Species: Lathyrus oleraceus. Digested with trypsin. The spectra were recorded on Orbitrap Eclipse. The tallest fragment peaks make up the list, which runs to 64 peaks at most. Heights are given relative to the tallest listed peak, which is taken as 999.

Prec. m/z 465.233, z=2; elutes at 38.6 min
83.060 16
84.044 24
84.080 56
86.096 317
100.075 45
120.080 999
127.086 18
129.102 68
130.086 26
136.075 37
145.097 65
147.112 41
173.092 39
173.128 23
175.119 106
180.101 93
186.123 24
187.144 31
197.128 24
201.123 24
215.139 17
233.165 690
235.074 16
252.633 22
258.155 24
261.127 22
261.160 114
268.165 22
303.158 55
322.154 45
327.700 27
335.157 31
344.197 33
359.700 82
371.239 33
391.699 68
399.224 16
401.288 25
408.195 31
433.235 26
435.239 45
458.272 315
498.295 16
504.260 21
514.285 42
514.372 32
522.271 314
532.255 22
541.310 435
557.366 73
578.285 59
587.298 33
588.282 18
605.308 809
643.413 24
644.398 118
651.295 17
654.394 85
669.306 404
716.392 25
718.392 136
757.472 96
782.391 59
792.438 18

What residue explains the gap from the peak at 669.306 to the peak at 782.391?
A gap of 113.085 fits leucine or isoleucine (L/I), residue mass 113.084.

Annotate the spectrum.
86.096  imm L/I
120.080  imm F
173.128  internal SL-CO
175.119  y1
201.123  internal SL
233.165  a2
235.074  internal M[Oxidation]S
252.633  y4-H2O++
258.155  y2-CH4SO
261.127  internal LM[Oxidation]
261.160  b2
303.158  y5-CH4SO++
322.154  y2
335.157  y5++
344.197  b3-CH4SO
359.700  y6-CH4SO++
371.239  y3-CH4SO
391.699  y6++
408.195  b3
433.235  precursor-CH4SO++
435.239  y3
458.272  y4-CH4SO
504.260  y4-H2O
522.271  y4
605.308  y5-CH4SO
651.295  y5-H2O
669.306  y5
718.392  y6-CH4SO
782.391  y6

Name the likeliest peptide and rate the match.
FLM[Oxidation]SLM[Oxidation]R
Estimated confidence: 99%

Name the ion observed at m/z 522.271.
That's y4 at m/z 522.271, in other words the last 4 residues (SLMR), charge 1+.

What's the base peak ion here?
What appears at m/z 120.080 is imm F, namely the immonium ion of phenylalanine.

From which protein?
Inactive ATP-dependent zinc metalloprotease FTSHI 3 (KIW84_011624, A0A9D5BFE7, Pisum sativum), residues 286 to 292.